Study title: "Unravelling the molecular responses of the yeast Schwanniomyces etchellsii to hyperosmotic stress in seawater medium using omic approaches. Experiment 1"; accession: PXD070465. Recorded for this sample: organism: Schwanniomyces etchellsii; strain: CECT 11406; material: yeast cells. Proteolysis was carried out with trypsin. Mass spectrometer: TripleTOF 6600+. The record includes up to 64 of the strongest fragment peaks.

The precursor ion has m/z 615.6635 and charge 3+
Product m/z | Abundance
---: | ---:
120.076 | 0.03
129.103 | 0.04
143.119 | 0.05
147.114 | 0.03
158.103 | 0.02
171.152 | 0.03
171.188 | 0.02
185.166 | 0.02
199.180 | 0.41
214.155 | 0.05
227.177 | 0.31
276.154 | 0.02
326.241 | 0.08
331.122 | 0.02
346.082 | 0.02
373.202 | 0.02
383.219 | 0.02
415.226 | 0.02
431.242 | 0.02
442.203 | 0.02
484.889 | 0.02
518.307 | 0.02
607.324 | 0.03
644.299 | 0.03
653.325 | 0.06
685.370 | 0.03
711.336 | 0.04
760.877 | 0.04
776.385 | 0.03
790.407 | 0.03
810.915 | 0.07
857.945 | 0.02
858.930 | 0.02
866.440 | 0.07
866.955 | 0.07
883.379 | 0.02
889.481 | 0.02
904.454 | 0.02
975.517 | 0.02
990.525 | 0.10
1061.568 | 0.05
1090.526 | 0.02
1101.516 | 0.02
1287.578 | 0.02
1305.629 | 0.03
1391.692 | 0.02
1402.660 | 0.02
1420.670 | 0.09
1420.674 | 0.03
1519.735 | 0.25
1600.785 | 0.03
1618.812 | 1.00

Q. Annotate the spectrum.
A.
y1: 147.11
y4: 518.31
y6: 776.39
y8: 975.52
y11: 1305.63
y11²⁺: 653.33
y12: 1420.67
y13: 1519.74
y14: 1618.81
y15²⁺: 866.44
b2: 227.18
b3: 326.24
y1-H2O: 129.10
y3-NH3²⁺: 158.10
y12-H2O: 1402.66
y14-H2O: 1600.79
y15-NH3²⁺: 857.95
a2: 199.18
int. DTN: 331.12

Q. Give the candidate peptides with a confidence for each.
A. IIVVDTNDAKEEWGKK
How sure: 99%